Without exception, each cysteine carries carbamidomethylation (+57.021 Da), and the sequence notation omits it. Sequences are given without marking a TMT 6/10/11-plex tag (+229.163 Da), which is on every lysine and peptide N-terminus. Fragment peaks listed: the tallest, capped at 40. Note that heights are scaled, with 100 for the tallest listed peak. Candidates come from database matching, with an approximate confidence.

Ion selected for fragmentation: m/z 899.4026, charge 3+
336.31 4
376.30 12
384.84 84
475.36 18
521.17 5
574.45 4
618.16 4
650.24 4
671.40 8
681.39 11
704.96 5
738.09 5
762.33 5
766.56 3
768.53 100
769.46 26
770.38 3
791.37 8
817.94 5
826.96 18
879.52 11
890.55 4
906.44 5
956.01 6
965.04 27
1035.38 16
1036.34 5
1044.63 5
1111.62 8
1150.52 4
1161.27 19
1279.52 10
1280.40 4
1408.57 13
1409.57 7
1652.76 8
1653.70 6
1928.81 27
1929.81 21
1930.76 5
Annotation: 376.30 y1; 475.36 y2; 574.45 y3; 671.40 y4; 336.31 y4(2+); 768.53 y5; 384.84 y5(2+); 1044.63 y7; 791.37 b5; 906.44 b6; 1035.38 b7; 1150.52 b8; 1279.52 b9; 1408.57 b10; 704.96 b10(2+); 762.33 b11(2+); 1652.76 b12; 826.96 b12(2+); 1928.81 b14; 965.04 b14(2+); 1111.62 b17(2+); 1161.27 b18(2+); 879.52 y6-H2O; 817.94 b12-H2O(2+); 956.01 b14-H2O(2+); 769.46 y5 M+1; 1036.34 b7 M+1; 1280.40 b9 M+1; 1409.57 b10 M+1; 1653.70 b12 M+1; 1929.81 b14 M+1
Sequence: DDSDEDEDEEDEFEPPVVK (0.99)
Modified residues: only the fixed ones; Molecular formula: C108[13C]8H172N22[15N]2O49; Monoisotopic mass: 2695.1914 Da; Explained intensity: 92%; Bonds covered: 13 of 18; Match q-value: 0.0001; From protein: Nucleolin (Ncl, P13383); Location: 155-173; Taxon: Rattus norvegicus; Neutral mass: 2695.186 Da; Specificity: one end was not made by the enzyme

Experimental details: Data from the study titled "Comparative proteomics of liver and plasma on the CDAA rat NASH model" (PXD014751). The analysed material came from Rattus norvegicus. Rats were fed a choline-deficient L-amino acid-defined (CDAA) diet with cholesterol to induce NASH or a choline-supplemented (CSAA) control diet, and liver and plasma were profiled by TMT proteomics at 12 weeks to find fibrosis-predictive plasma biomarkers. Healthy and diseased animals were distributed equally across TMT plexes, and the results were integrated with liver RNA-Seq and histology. Sample conditions: strain: Han Wistar (RjHan:WI); time: 12 weeks on diet; diet: CDAA and CSAA animals mixed in one TMT plex. Proteins were proteolysed with trypsin. Acquired on Orbitrap Fusion Lumos with CID. Fragments were measured at unit resolution, so match them within 0.5 m/z.